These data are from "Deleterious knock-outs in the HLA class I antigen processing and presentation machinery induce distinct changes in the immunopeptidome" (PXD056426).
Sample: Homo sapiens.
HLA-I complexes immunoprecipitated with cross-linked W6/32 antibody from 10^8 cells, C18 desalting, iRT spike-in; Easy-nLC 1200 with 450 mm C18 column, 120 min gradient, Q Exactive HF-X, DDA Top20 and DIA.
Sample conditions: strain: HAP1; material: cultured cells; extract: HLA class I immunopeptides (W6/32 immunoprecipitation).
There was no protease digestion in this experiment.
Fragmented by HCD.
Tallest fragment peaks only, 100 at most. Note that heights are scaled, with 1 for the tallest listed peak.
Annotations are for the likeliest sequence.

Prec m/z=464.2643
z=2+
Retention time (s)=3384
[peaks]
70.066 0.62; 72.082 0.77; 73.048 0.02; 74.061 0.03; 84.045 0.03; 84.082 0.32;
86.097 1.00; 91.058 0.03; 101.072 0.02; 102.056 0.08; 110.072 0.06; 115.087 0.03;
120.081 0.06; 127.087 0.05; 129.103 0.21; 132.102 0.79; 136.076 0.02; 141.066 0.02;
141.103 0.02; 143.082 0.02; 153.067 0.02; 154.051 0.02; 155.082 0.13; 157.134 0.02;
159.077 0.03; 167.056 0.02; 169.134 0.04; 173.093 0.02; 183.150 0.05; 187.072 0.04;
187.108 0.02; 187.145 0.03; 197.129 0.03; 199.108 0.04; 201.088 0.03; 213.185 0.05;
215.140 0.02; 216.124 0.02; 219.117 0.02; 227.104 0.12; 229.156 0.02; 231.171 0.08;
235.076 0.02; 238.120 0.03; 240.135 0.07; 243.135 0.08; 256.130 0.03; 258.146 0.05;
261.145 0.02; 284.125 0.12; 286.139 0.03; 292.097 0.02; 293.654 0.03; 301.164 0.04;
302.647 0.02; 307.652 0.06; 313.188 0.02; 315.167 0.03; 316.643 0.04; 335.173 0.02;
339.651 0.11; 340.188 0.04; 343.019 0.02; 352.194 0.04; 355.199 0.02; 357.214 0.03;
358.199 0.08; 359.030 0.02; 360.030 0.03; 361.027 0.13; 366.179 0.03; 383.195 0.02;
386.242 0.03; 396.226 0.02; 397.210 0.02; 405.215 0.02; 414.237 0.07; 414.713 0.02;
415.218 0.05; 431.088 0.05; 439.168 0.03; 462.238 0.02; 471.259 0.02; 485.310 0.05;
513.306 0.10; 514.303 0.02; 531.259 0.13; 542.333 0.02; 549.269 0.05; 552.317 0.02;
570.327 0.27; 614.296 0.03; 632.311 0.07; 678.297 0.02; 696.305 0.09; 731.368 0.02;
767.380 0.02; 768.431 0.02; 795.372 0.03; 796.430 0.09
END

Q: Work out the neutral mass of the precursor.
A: The expression (m/z − 1.00728) × 2 evaluates to 926.514 Da.

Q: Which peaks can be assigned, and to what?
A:
imm(P): 70.066
imm(V): 72.082
imm(E-H2O): 84.045
imm(K-NH3): 84.082
imm(L/I): 86.097
imm(E): 102.056
internal GP-CO: 127.087
y1: 132.102
internal GP: 155.082
internal EG-CO: 159.077
internal EG: 187.072
b4-NH3++: 199.108
internal PE: 227.104
b2-H2O: 240.135
y2-H2O: 243.135
b2: 258.146
y2: 261.145
internal GPE: 284.125
internal EGV: 286.139
internal GVVG: 313.188
b3: 315.167
y3-H2O: 340.188
y3: 358.199
internal VGPE: 383.195
a4: 386.242
b4-H2O: 396.226
b4-NH3: 397.210
b4: 414.237
y4: 415.218
a5: 485.310
b5: 513.306
a6: 542.333
b6-H2O: 552.317
b6: 570.327
a8: 768.431
b8: 796.430

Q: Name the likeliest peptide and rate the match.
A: KEGVVGPEL
Conf.: 0.99

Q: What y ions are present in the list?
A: y1, y2, y3 and y4.

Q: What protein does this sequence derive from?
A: Plectin (PLEC, Q15149), residues 2892 to 2900.

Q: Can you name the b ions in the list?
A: b2, b3, b4, b5, b6 and b8.